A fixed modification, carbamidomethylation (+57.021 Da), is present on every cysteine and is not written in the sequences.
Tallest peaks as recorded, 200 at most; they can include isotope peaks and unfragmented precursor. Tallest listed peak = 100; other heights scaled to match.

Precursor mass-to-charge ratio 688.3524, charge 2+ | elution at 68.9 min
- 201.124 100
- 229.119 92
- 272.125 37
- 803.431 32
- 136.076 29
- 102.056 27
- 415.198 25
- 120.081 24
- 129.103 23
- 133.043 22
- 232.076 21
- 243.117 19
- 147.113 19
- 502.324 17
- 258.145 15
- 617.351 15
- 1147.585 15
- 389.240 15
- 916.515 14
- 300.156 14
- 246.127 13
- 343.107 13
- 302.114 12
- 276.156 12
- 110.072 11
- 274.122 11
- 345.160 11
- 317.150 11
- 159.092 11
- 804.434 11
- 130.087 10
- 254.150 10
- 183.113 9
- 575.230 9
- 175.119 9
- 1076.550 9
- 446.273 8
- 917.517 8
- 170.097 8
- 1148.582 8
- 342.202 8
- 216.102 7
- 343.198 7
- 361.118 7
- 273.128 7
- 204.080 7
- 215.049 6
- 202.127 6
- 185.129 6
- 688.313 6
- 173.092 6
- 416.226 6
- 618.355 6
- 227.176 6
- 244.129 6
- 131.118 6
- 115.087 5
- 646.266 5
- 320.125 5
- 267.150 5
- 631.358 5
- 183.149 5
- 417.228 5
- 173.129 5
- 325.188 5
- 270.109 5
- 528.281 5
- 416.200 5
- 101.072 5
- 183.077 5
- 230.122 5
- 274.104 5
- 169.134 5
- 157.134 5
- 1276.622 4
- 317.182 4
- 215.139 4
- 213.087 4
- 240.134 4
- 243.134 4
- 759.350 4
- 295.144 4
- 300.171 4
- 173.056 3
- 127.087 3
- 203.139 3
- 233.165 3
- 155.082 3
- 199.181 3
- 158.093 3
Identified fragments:
147.113 y1
276.156 y2
389.240 y3
502.324 y4
617.351 y5
803.431 y6
916.515 y7
1076.550 y8
1147.585 y9
1276.622 y10
229.119 b2
300.156 b3
759.350 b6
129.103 y1-H2O
130.087 y1-NH3
258.145 y2-H2O
300.171 y5-H2O^2
201.124 a2
199.181 int LL-CO
204.080 int AC-CO
215.139 int LE-CO
227.176 int LL
232.076 int AC
243.134 int LE
246.127 int CL-CO
274.122 int CL
302.114 int WD
342.202 int DLL
343.107 int EAC-H2O
345.160 int ACL
361.118 int EAC
415.198 int LWD
528.281 int LWDL
575.230 int CLWD
102.056 E immonium
133.043 C(cam) immonium
159.092 W immonium
202.127 a2 iso1
230.122 b2 iso1
416.200 int LWD iso1
618.355 y5 iso1
804.434 y6 iso1
917.517 y7 iso1
1148.582 y9 iso1
Leading candidate: VEACLWDLLEK
Posterior probability: 0.99
Error: +3.6 ppm | Intensity explained: 66% | Bonds covered: 10 of 10 | Source protein: Gamma-interferon-inducible lysosomal thiol reductase (IFI30, F7BN14) | Position in protein: 125-135 | Protein's organism: Equus caballus | Precursor neutral mass: 1374.690 Da | Order taken from the database: none

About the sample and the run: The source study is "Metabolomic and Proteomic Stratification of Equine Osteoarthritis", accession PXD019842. Material from Equus caballus was analysed. Experimental condition: material: synovial fluid; extract: ProteoMiner depleted. Enzyme: trypsin. These spectra were measured on Q Exactive.